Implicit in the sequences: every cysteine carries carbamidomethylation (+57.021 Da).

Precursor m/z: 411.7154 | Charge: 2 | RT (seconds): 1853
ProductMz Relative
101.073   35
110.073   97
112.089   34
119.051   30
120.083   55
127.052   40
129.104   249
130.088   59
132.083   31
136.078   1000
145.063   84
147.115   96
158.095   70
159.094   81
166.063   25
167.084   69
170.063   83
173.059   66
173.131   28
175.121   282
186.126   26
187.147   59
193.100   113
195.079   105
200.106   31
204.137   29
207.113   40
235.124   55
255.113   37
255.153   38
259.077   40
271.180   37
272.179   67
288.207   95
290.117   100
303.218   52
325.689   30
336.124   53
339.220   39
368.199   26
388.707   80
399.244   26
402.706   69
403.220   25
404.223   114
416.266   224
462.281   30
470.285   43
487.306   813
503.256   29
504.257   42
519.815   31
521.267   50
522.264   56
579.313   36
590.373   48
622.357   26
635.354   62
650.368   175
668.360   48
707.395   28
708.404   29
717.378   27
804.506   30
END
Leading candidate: DGYAQIR (prob. 99%)
Modified residues: none
Chemical formula: C35H55N11O12
Theoretical neutral mass: 821.4032 Da
Error: +15.9 ppm
Bonds covered: 6 of 6
Taxon: Brochothrix thermosphacta
Neutral mass: 821.416 Da
Order not fixed by the main ion series: none
Peak identities:
  101.073 imm. Q
  112.089 imm. R-NH3
  136.078 imm. Y
  145.063 a2
  158.095 y1-NH3
  173.059 b2
  175.121 y1
  200.106 int AQ
  271.180 y2-NH3
  288.207 y2
  325.689 y5++
  336.124 b3
  399.244 y3-NH3
  402.706 precursor-H2O++
  416.266 y3
  470.285 y4-NH3
  487.306 y4
  650.368 y5
  707.395 y6

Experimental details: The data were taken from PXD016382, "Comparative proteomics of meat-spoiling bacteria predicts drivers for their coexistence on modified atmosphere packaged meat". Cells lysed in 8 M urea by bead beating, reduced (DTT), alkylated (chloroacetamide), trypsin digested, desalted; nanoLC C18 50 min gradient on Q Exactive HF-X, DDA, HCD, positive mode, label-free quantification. Conditions of this sample: material: bacterial cells; medium: meat simulation medium; time: exponential growth phase. For digestion, trypsin was used. Peptides were fragmented with HCD and the spectra were recorded on Q Exactive HF-X.